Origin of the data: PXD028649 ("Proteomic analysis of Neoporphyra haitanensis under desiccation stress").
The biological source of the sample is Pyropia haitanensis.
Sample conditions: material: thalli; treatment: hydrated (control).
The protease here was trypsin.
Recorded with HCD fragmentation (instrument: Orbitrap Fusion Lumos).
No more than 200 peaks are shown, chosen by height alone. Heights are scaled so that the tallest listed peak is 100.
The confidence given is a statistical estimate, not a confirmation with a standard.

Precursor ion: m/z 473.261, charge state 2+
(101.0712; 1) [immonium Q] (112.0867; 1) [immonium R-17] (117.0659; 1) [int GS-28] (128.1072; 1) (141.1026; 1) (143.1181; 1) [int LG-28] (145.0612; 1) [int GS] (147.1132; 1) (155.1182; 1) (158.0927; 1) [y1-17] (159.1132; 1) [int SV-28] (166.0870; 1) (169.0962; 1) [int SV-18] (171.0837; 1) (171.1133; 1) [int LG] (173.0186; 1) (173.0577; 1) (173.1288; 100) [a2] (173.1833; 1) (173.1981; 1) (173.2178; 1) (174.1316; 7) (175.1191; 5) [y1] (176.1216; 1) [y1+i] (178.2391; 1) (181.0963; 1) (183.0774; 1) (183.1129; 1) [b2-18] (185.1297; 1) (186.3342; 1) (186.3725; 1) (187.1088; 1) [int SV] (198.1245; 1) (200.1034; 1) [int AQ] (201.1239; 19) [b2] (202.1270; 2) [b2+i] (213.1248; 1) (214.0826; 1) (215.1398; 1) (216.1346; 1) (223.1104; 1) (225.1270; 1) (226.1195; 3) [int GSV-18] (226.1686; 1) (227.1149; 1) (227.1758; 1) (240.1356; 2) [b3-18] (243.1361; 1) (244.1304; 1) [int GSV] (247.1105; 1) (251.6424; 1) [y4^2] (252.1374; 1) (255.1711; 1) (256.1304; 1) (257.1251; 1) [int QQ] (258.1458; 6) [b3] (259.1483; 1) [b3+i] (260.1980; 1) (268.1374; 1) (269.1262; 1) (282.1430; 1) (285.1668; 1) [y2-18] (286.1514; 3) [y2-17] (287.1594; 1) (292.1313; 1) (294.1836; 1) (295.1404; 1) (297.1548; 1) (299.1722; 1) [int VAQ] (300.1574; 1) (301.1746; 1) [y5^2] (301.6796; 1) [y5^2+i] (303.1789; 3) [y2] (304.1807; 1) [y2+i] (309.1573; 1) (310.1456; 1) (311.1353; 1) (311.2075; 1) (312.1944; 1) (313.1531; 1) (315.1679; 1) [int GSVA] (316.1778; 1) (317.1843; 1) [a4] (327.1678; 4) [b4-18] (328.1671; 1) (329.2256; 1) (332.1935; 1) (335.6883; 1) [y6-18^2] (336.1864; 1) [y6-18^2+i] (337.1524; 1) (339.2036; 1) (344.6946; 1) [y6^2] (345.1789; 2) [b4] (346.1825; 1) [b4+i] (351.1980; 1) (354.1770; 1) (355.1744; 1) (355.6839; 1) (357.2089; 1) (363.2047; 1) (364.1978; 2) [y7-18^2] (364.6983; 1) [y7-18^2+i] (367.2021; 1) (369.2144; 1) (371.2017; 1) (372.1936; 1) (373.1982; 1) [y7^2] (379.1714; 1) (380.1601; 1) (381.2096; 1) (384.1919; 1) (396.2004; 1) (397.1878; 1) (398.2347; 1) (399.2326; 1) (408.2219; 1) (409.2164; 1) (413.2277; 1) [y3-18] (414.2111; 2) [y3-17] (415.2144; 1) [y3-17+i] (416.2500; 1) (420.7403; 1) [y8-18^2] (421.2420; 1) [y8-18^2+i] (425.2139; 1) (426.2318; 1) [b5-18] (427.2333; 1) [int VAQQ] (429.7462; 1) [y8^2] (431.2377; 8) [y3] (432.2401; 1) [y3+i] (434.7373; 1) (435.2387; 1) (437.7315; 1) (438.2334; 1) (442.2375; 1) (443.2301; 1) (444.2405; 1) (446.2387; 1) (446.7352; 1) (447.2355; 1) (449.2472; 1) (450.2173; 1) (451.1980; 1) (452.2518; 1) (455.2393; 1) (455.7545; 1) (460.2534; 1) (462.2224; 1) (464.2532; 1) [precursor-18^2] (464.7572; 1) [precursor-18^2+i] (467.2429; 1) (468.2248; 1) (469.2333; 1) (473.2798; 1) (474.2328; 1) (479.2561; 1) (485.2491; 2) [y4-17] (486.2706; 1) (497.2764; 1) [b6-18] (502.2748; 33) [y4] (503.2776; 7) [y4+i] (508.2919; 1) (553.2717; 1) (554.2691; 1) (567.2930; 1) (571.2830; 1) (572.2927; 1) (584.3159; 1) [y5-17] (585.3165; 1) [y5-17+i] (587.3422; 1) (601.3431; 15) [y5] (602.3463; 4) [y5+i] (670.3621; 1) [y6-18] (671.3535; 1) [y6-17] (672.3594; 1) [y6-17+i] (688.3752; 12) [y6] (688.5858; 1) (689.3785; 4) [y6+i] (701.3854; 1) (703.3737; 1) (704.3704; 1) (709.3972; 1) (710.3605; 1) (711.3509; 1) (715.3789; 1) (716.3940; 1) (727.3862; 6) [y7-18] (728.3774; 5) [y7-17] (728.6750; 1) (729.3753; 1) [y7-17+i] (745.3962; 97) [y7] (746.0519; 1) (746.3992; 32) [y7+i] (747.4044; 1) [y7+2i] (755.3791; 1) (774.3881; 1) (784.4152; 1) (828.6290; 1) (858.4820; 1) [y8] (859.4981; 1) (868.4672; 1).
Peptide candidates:
- SLGSVAQQR [99%]
Mods: none; Calculated mass: 944.5039 Da; Share of listed intensity explained: 88%; Cleavages seen: 8 of 8; Precursor neutral mass: 944.507 Da